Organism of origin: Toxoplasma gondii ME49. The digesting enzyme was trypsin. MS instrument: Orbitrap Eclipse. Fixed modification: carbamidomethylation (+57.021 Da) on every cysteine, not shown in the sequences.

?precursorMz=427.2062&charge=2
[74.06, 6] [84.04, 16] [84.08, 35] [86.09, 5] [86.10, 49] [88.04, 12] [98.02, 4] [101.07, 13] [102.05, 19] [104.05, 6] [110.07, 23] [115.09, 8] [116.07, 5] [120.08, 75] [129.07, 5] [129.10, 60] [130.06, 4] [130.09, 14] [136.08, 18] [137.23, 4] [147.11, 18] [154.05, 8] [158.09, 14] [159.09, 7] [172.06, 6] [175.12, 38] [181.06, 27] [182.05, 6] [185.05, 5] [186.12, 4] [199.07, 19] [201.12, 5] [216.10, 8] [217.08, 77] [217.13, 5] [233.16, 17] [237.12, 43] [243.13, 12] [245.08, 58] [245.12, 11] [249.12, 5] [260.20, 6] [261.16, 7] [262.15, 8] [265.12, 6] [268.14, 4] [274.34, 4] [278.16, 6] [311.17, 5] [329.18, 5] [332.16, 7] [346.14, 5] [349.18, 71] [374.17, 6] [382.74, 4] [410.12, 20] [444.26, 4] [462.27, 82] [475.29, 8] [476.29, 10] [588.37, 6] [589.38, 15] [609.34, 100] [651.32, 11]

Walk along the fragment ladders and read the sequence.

Precursor (2+) at m/z 427.2062: neutral mass 852.398 Da.

Take water plus a proton (19.018) as the start and read the y series from the C-terminus:
y1 175.12: +156.10 = R
y2 262.15: +87.03 = S
y3 349.18: +87.03 = S
y4 462.27: +113.09 = L/I
y5 609.34: +147.07 = F
MH+ exceeds the last y ion by 244.07, corresponding to a gap, perhaps D + E

The steps fix <gap 244.07>FLSSR, where a mass stands for residues that they leave open. Leu and Ile weigh the same, so both are written L.

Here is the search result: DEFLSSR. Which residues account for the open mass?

DE accounts for the 244.07 gap (calc. 244.070).
Whole peptide: calculated 852.398 Da, measured 852.398.

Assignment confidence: 99%
Fragment ions: 609.34 (y5), 462.27 (y4), 217.08 (a2), 120.08 (immonium F), 349.18 (y3), 245.08 (b2), 86.10 (immonium L/I), 175.12 (y1), 102.05 (immonium E), 233.16 (FL-CO internal), 84.04 (immonium E-H2O), 158.09 (y1-NH3), 88.04 (a1), 245.12 (y2-NH3), 262.15 (y2), 261.16 (FL internal), 332.16 (y3-NH3), 201.12 (LS internal), 444.26 (y4-H2O)